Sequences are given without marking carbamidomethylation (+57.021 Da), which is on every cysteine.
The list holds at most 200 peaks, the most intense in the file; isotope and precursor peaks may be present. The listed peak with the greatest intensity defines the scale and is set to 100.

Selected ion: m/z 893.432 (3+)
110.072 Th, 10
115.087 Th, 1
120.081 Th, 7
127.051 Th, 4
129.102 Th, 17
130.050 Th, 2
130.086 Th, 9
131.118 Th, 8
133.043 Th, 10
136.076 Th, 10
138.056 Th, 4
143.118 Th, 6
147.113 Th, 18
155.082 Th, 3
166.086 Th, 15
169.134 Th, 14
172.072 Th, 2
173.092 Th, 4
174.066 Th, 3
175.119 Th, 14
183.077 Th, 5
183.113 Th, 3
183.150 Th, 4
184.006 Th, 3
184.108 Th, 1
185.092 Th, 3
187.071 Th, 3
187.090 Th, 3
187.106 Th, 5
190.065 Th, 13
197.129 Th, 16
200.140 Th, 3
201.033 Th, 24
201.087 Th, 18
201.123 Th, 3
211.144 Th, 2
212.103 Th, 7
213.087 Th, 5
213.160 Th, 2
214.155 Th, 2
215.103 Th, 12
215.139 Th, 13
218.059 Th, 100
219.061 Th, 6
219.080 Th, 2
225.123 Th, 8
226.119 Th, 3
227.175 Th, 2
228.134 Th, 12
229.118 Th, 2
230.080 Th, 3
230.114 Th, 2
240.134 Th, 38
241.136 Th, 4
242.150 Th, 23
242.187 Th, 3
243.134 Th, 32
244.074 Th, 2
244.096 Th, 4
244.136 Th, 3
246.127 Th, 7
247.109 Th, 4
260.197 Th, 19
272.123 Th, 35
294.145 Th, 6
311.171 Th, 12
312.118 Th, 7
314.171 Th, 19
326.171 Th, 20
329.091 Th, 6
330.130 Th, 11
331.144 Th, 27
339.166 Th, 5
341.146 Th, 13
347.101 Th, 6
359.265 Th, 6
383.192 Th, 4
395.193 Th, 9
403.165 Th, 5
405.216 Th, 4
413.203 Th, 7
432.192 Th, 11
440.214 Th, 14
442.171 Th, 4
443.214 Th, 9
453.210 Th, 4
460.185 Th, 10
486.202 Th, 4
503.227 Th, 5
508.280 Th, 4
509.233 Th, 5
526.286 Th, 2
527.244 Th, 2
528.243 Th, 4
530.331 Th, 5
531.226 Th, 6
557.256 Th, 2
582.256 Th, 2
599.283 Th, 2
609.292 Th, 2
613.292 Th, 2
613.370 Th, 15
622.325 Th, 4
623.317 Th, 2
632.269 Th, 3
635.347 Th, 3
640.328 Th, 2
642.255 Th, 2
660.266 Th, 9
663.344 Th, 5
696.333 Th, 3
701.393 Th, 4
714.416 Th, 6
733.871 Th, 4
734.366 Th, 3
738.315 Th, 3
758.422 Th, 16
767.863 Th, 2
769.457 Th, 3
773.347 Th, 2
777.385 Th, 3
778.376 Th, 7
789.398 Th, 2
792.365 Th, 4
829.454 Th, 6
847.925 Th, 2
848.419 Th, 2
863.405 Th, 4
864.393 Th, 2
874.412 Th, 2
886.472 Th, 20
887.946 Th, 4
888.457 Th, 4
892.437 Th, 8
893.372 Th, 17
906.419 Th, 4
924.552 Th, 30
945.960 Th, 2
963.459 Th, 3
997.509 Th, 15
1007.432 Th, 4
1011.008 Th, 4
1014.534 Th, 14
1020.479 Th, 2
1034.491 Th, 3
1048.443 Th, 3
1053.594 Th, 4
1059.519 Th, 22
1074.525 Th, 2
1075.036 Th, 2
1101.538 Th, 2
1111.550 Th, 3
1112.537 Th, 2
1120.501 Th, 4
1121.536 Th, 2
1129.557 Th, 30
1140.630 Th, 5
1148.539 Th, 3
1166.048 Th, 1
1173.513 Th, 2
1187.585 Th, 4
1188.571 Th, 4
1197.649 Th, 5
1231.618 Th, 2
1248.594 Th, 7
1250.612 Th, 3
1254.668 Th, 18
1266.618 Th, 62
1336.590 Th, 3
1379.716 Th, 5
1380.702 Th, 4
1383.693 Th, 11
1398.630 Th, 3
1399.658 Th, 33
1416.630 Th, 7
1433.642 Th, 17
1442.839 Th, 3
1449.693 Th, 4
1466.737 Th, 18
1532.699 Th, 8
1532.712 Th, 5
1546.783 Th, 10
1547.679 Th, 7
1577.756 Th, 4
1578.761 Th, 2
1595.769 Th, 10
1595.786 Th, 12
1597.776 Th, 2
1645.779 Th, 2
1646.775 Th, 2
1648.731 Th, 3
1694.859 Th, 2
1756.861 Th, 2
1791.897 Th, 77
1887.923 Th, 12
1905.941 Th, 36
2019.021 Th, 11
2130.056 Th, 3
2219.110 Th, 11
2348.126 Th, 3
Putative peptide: GCLEAEINPVESIHDQGAGGNGNVLK
Probability correct: 99%
Elemental formula: C111H180N34O41S; Bond coverage: 22 of 25; Observed mass: 2677.274 Da
Fragment matches: 110.07 is immonium H, 129.10 is y1-H2O, 130.09 is y1-NH3, 133.04 is immonium C(cam), 147.11 is y1, 169.13 is internal PV-CO, 172.07 is internal GN, 173.09 is internal EA-CO, 183.08 is internal EA-H2O, 183.11 is internal SI-H2O, 184.11 is internal NP-CO, 190.07 is a2, 197.13 is internal PV, 200.14 is internal IN-CO, 201.09 is internal EA, 201.12 is internal SI, 212.10 is internal NP, 213.16 is internal VL, 215.14 is internal LE-CO, 218.06 is b2, 219.06 is b2 iso1, 225.12 is internal LE-H2O, 228.13 is internal IN, 229.12 is internal VE, 242.19 is y2-H2O, 243.13 is internal LE, 244.14 is internal LE iso1, 260.20 is y2, 311.17 is internal NPV, 312.12 is internal EAE-H2O, 314.17 is internal LEA, 326.17 is internal PVE, 330.13 is internal EAE, 331.14 is b3, 359.27 is y3, 403.17 is internal CLE, 413.20 is internal PVES, 432.19 is a4, 440.21 is internal NPVE, 442.17 is b4-H2O, 443.21 is internal LEAE, 453.21 is internal SIHD, 460.19 is b4, 503.23 is a5, 526.29 is internal PVESI, 530.33 is y5, 531.23 is b5, 632.27 is a6, 642.26 is b6-H2O, 660.27 is b6, 663.34 is internal PVESIH, 701.39 is y7, 733.87 is y15++, 734.37 is y15++ iso1, 758.42 is y8, 773.35 is b7, 829.45 is y9, 847.93 is y17++, 886.47 is y10, 887.95 is y18-NH3++, 997.51 is y11-NH3, 1014.53 is y11, 1101.54 is y22-NH3++, 1111.55 is y12-H2O, 1112.54 is y12-NH3, 1129.56 is y12, 1266.62 is y13, 1379.72 is y14, 1449.69 is y15-NH3, 1466.74 is y15, 1532.70 is b14-NH3, 1577.76 is y16-H2O, 1578.76 is y16-H2O iso1, 1595.77 is y16, 1694.86 is y17, 1791.90 is y18, 1887.92 is y19-H2O, 1905.94 is y19, 2019.02 is y20, 2130.06 is y21-H2O, 2219.11 is y22, 2348.13 is y23

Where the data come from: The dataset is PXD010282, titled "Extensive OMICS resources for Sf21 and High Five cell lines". Species listed for the study: Spodoptera frugiperda and Trichoplusia ni. Recorded for this sample: strain: Sf21; material: cells; extract: tryptic peptides, high pH reversed-phase prefractionated; method: MaxQuant Andromeda peak list, HCD FTMS. The enzyme used for digestion was trypsin. Fragment peaks have been charge-reduced to 1+ wherever their charge could be determined.